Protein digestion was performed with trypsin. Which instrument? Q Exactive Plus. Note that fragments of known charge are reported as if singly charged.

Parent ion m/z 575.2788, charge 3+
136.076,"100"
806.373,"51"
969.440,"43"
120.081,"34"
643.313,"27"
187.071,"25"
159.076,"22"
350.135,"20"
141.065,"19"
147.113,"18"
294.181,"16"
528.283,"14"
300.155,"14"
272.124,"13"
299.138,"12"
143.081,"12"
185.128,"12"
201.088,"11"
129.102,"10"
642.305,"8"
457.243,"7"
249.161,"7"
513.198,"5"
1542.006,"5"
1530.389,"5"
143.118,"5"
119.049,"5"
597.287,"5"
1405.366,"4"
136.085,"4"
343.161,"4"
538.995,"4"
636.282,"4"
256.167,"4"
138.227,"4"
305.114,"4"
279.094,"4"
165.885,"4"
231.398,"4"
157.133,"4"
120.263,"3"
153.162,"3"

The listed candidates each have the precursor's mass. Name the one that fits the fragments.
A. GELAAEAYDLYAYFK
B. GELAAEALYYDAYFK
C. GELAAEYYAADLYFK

B, which is GELAAEALYYDAYFK. b and y ions matched: 7 for A, 10 for B and 5 for C.

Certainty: 99%
Explained peaks: 147.113 y1+ +K | 294.181 y2+ +F | 457.243 y3+ +Y | 528.283 y4+ +A | 643.313 y5+ +D | 806.373 y6+ +Y | 969.440 y7+ +Y | 187.071 b2+ +GE | 300.155 b3+ +L | 642.305 b7+ | 129.102 y1-H2O+ | 159.076 a2+ | 143.081 int AA | 157.133 int LA-CO | 185.128 int LA | 201.088 int AE | 256.167 int LAA | 272.124 int AAE | 343.161 int AAEA | 350.135 int YDA | 513.198 int YYDA | 120.081 F immonium | 136.076 Y immonium